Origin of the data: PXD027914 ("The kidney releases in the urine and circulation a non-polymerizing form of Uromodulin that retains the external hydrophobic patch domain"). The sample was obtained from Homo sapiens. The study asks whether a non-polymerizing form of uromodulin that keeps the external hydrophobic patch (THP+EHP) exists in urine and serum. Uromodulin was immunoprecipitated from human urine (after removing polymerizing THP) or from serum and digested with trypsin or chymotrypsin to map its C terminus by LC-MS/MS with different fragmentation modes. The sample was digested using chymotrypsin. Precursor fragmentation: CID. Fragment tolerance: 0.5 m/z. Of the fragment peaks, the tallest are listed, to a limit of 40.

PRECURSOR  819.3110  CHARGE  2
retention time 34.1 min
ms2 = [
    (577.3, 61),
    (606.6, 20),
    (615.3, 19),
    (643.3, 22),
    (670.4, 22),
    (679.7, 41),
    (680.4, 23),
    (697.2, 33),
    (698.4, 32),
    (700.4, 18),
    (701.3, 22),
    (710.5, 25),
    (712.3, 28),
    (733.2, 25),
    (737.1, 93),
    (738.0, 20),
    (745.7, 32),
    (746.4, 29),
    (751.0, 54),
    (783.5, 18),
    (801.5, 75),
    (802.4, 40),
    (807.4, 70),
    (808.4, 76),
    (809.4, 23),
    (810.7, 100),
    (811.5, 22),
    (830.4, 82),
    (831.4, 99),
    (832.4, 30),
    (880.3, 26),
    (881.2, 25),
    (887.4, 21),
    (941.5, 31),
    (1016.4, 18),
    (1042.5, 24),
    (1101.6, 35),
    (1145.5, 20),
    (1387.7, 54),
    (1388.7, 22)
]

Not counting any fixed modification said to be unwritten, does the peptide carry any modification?
Reportable modification: yes; carbamidomethylation on C11.

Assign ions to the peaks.
751.0,y6
701.3,b6
887.4,b7
1016.4,b8
1145.5,b9
710.5,b11^2
733.2,y6-H2O
810.7,p-H2O^2

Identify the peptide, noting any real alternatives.
DRDADQWEENC[+57.0215]AE (confidence 99%)

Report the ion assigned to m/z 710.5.
m/z 710.5 is due to b11^2, that is, the first 11 residues (DRDADQWEENC), charge 2+.

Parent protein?
Fibrinogen alpha chain (FGA, P02671), residues 789 to 801.